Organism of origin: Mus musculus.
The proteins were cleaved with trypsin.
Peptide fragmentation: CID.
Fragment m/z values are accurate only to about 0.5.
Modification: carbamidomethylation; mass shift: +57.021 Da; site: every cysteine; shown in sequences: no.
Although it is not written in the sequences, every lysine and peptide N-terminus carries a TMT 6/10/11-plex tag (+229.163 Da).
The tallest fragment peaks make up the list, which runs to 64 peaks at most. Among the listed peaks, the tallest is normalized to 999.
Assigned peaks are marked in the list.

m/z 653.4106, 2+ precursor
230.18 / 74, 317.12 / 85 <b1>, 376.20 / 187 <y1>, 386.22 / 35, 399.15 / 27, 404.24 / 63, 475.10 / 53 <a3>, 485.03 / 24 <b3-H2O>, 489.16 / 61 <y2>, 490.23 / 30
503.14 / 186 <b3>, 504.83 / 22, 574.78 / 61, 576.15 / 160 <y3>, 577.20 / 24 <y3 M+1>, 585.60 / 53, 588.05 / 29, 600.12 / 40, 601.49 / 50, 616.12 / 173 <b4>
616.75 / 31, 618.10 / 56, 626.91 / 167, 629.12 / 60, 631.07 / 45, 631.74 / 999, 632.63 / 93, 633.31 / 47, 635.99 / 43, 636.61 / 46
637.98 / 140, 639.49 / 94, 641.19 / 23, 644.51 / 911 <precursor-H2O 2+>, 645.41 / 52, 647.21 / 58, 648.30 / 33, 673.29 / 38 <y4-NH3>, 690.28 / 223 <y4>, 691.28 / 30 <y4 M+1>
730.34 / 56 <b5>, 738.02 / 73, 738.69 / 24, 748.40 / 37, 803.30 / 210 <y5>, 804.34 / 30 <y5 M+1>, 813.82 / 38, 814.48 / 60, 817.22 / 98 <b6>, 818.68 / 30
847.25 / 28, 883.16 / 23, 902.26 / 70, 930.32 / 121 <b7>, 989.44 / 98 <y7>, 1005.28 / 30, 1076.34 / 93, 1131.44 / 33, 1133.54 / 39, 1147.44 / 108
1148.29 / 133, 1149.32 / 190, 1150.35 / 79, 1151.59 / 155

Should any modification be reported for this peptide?
Negative.

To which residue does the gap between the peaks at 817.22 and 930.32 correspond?
gap=113.10; residue=leucine or isoleucine (L/I); residue mass=113.08

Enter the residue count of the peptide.
It contains 8 residues.

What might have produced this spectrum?
SSVINSLK
Confidence in the match: 99%

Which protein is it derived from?
Guanine nucleotide-binding protein-like 3 (Gnl3, Q8CI11), residues 263 to 270.

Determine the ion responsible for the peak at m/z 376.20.
The signal at m/z 376.20 corresponds to y1, namely the last residue (K), charge 1+.

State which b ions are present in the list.
b1, b3, b4, b5, b6 and b7.